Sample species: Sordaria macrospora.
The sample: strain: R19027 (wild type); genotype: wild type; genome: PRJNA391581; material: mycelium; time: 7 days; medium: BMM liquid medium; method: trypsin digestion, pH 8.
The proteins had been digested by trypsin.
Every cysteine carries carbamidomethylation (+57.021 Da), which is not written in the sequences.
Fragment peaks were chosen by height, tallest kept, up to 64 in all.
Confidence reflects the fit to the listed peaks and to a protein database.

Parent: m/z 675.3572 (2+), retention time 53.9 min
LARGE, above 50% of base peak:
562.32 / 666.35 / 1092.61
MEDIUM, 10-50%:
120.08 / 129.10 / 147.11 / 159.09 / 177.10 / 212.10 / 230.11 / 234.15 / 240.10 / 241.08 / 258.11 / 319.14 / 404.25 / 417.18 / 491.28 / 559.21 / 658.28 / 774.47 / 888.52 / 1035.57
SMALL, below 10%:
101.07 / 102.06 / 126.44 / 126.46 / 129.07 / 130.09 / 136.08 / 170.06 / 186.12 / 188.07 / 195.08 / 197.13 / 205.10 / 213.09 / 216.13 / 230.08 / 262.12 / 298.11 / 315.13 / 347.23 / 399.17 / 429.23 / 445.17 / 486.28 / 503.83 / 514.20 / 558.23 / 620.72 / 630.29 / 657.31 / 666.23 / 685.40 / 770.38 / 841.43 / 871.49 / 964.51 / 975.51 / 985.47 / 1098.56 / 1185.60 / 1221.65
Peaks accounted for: 147.11 = y1 | 234.15 = y2 | 347.23 = y3 | 404.25 = y4 | 491.28 = y5 | 562.32 = y6 | 774.47 = y8 | 888.52 = y9 | 1092.61 = y11 | 1221.65 = y12 | 258.11 = b2 | 315.13 = b3 | 129.10 = y1-18 | 130.09 = y1-17 | 216.13 = y2-18 | 871.49 = y9-17 | 240.10 = b2-18 | 241.08 = b2-17 | 298.11 = b3-17 | 445.17 = b4-17 | 558.23 = b5-18 | 559.21 = b5-17 | 657.31 = b6-18 | 658.28 = b6-17 | 770.38 = b7-18 | 841.43 = b8-18 | 985.47 = b10-18 | 1098.56 = b11-18 | 1185.60 = b12-18 | 101.07 = a1 | 230.11 = a2 | 666.35 = parent-18^2 | 177.10 = int(GF-28) | 205.10 = int(GF) | 262.12 = int(FN) | 319.14 = int(GFN) | 102.06 = Imm-E | 120.08 = Imm-F
Match: QEGFNVLASGLSK (prob. 0.99)
PTMs: none; Calculated mass: 1348.6987 Da; Share of listed intensity explained: 80%; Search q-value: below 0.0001; Organism: Sordaria macrospora; Precursor neutral mass: 1348.700 Da